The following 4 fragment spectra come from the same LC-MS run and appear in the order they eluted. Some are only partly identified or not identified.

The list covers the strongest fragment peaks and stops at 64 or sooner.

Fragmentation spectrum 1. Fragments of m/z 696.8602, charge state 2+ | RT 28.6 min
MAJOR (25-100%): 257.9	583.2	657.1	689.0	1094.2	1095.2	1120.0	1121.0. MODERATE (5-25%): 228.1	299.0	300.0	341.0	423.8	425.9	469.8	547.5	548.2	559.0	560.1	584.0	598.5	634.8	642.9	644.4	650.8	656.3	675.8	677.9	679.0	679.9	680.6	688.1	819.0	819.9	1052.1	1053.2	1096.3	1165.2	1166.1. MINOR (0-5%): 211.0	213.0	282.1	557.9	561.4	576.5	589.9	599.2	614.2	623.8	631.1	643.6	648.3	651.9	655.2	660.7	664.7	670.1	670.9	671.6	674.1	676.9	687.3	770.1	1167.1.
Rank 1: NLAPVQEGGGEPPK, 0.15; else NLAPINEGGGEPPK, 0.10
Peak assignments (top candidate): {"b2-NH3": 211.0, "b2": 228.1, "b3-NH3": 282.1, "b3": 299.0, "y3": 341.0, "y11^2+": 547.5, "y12^2+": 583.2, "y8": 770.1, "b11": 1052.1, "b11 13C": 1053.2, "y11": 1094.2, "y11 13C": 1095.2, "y12": 1165.2}

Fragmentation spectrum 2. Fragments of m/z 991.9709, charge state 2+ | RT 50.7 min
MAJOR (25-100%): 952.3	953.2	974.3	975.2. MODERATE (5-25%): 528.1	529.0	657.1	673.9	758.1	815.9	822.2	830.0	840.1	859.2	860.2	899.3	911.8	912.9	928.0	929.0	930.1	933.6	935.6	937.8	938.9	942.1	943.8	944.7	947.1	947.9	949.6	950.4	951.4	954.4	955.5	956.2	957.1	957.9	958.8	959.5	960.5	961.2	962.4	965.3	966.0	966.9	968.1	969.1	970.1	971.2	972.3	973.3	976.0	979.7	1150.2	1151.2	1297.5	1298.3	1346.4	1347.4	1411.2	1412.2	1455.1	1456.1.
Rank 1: LEDDVNFYQTTEPNVAK, 0.70
Peak assignments: {"y5": 528.1, "y5 13C": 529.0, "y16^2+": 935.6}

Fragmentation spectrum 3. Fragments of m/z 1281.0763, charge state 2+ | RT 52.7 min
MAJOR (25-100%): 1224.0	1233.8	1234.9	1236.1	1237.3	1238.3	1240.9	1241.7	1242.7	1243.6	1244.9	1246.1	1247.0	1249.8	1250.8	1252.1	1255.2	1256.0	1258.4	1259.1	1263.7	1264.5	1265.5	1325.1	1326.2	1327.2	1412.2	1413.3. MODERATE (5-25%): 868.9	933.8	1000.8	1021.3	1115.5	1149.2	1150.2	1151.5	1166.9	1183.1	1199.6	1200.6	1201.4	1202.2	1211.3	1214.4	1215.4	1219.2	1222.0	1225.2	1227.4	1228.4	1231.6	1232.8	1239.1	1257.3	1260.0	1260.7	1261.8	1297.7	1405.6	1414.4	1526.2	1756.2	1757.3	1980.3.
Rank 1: EVYEGEVTELSPEETESATGGYGK, 0.60
Peak assignments: {"y9": 868.9, "b10": 1149.2, "b10 13C": 1150.2, "y22^2+": 1166.9, "y12": 1228.4, "b11": 1236.1, "y13": 1325.1, "y13 13C": 1326.2, "y14": 1412.2}

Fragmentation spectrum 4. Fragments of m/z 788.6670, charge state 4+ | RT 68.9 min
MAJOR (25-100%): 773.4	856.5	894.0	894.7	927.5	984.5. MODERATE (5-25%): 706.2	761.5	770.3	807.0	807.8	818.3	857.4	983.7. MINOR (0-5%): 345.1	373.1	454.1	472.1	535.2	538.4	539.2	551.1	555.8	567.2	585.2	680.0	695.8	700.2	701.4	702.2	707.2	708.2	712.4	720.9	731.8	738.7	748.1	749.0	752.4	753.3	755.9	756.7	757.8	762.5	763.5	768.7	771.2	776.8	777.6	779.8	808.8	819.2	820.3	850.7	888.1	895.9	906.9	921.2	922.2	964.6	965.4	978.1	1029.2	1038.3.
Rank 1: TTGIVLDSGDGVSHTVPIYEGYALPHAILR, 0.80; else TTGIVLDSGDGVSHTVPIYEGFSLPHAILR, 0.10
Peak assignments (top candidate): {"b4": 373.1, "y6": 706.2, "b16^2+": 770.3, "y14^2+": 807.0, "y23^3+": 818.3, "y15^2+ or y24^3+": 856.5, "y25^3+ or b26^3+": 894.0, "y26^3+": 927.5, "y28^3+": 983.7}

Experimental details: Proteolytic enzyme: trypsin. The technique used to fragment the peptides was CID. Low-resolution MS/MS; allow 0.5 m/z on fragment masses.